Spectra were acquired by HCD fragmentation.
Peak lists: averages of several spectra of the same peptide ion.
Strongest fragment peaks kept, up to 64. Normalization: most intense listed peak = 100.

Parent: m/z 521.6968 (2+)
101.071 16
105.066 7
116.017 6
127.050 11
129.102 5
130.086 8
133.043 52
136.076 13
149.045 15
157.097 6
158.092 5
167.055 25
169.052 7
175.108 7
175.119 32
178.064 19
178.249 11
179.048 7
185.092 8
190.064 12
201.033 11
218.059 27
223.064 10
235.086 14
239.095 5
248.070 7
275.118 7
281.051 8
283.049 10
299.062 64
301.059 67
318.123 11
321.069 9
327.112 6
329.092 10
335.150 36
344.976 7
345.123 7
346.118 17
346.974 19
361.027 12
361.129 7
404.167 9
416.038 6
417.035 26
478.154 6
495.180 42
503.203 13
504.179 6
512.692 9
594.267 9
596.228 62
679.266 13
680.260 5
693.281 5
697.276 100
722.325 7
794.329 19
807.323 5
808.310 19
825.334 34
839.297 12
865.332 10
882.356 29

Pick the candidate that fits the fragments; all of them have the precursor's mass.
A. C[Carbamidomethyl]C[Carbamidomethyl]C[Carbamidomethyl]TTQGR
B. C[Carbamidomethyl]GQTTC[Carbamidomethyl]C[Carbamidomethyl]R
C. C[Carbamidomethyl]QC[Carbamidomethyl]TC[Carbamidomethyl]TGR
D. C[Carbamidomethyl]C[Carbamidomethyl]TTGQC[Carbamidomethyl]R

B, which is C[Carbamidomethyl]GQTTC[Carbamidomethyl]C[Carbamidomethyl]R. Per candidate, the matched b and y ions number 4 for A, 9 for B, 3 for C and 5 for D.

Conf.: 99%
Fragment matches: {"175.119": "y1", "335.150": "y2", "495.180": "y3", "596.228": "y4", "697.276": "y5", "825.334": "y6", "882.356": "y7", "218.059": "b2", "346.118": "b3", "158.092": "y1-NH3", "478.154": "y3-NH3", "679.266": "y5-H2O", "807.323": "y6-H2O", "808.310": "y6-NH3", "404.167": "y6-H2O++", "865.332": "y7-NH3", "329.092": "b3-NH3", "133.043": "a1", "190.064": "a2", "318.123": "a3", "512.692": "prec-H2O++", "321.069": "int(C[Carbamidomethyl]C[Carbamidomethyl])", "101.071": "imm. Q", "680.260": "y5-H2O isotope"}